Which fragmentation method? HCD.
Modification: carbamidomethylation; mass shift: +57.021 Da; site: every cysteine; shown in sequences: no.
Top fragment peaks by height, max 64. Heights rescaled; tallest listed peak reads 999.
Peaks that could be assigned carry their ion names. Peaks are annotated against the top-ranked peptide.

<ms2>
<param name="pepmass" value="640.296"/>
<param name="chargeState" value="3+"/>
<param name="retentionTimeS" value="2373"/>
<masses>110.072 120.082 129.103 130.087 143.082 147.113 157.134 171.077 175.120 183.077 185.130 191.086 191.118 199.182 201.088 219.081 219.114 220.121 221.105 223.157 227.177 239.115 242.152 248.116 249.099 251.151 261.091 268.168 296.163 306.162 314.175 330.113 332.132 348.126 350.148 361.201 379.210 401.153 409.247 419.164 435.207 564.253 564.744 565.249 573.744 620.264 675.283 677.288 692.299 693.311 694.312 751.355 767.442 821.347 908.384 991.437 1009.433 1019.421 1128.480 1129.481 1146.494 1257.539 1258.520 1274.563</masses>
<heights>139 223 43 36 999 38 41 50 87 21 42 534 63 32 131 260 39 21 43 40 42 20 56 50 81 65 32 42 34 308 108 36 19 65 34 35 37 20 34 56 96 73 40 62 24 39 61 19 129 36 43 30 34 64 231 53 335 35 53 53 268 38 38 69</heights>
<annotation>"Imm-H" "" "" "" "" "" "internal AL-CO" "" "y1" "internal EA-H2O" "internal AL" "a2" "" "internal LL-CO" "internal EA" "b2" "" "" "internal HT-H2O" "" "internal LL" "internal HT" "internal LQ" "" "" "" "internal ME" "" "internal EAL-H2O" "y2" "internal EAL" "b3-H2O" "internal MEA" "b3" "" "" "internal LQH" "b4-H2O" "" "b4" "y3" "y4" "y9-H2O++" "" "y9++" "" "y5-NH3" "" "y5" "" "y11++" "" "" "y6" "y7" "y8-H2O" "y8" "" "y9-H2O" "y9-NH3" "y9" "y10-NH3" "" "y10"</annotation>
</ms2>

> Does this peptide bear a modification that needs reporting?
None.

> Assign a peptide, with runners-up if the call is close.
SMEALLQHTSEQEEMR - 0.99

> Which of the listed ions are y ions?
y1, y2, y3, y4, y5, y6, y7, y8, y9, y10 and y11.

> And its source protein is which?
Protein transport protein Sec16A (SEC16A, O15027), residues 1480 to 1495.

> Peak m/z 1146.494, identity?
The ion y9 gives the peak at m/z 1146.494; it corresponds to the last 9 residues (HTSEQEEMR), charge 1+.

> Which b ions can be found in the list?
b2, b3 and b4.